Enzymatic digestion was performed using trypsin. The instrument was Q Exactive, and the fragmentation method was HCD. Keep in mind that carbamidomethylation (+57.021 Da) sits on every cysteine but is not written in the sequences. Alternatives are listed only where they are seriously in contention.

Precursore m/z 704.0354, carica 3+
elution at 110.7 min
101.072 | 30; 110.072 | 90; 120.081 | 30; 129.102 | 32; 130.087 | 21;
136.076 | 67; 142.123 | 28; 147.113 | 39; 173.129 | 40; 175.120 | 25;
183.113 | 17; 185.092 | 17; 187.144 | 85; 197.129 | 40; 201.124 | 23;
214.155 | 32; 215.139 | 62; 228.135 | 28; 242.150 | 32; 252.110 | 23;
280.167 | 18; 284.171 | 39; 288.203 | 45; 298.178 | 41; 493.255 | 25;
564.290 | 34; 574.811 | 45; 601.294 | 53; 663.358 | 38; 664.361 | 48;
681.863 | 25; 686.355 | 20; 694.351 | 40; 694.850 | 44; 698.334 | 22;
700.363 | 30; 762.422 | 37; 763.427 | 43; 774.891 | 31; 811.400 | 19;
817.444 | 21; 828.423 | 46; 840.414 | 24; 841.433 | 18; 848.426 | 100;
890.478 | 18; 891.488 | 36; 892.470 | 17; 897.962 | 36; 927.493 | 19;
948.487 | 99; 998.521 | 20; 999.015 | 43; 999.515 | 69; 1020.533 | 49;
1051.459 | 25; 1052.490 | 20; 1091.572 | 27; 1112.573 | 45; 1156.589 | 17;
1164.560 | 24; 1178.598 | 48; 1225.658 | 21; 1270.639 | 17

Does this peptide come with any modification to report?
The answer is no.

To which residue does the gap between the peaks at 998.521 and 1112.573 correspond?
The residue mass of asparagine (N) is 114.043, which matches the gap of 114.052.

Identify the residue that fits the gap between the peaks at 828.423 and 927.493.
The separation is 99.070, consistent with valine (V) at residue mass 99.068.

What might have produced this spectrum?
ITTVFGEHLNAVQVSTEHK
Confidence: near certain
Could also be: n/a

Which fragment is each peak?
848.426 is y15^2; 948.487 is y17^2; 110.072 is Imm-H; 187.144 is a2; 999.515 is y18^2 13C; 215.139 is b2; 601.294 is y5; 828.423 is y7; 1112.573 is b10; 999.015 is y18^2; 298.178 is b3-H2O; 173.129 is internal TV-CO; 197.129 is b2-H2O; 147.113 is y1; 284.171 is y2; 897.962 is y16^2; 129.102 is y1-H2O; 774.891 is y14^2; 120.081 is Imm-F; 101.072 is Imm-Q; 700.363 is y6; 228.135 is internal LN; 681.863 is y12^2; 201.124 is internal TV; 1225.658 is y11; 130.087 is y1-NH3; 998.521 is b9; 927.493 is y8; 811.400 is y7-NH3; 183.113 is internal TV-H2O